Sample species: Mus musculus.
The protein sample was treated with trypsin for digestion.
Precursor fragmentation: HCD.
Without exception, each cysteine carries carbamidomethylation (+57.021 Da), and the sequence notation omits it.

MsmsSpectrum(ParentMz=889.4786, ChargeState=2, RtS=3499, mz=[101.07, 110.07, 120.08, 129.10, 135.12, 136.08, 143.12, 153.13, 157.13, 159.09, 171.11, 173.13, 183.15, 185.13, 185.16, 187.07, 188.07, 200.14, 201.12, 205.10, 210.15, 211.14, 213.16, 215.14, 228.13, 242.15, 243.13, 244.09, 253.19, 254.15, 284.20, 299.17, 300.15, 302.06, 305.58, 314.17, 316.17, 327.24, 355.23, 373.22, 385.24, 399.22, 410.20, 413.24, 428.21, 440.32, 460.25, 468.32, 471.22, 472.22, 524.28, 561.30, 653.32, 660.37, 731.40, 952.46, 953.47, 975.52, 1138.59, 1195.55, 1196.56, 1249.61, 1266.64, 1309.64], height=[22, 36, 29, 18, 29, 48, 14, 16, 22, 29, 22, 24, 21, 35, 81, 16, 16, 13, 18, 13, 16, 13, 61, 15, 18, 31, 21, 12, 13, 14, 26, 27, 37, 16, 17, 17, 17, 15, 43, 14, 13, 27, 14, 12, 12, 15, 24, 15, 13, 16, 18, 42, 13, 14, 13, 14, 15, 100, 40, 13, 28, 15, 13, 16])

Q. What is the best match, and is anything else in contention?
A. VLEGLQYPFAVTSYGK(+6), probability 99%

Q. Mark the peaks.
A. imm Q (101.07), imm F (120.08), y1-H2O (135.12), imm Y (136.08), y1 (153.13), a2 (185.16), y2 (210.15), b2 (213.16), internal GLQ (299.17), internal LEG (300.15), internal PFA (316.17), y3 (373.22), b4 (399.22), internal LEGL (413.24), internal EGLQ (428.21), y4 (460.25), y5 (561.30), y6 (660.37), y7 (731.40), y9 (975.52), y10 (1138.59), y11-NH3 (1249.61), y11 (1266.64)

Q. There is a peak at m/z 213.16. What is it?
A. m/z 213.16 is assigned as b2, that is, the first 2 residues (VL), charge 1+.

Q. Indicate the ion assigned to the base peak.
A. m/z 975.52, ion y9, the last 9 residues (PFAVTSYGK), charge 1+.

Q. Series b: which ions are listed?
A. b2 and b4.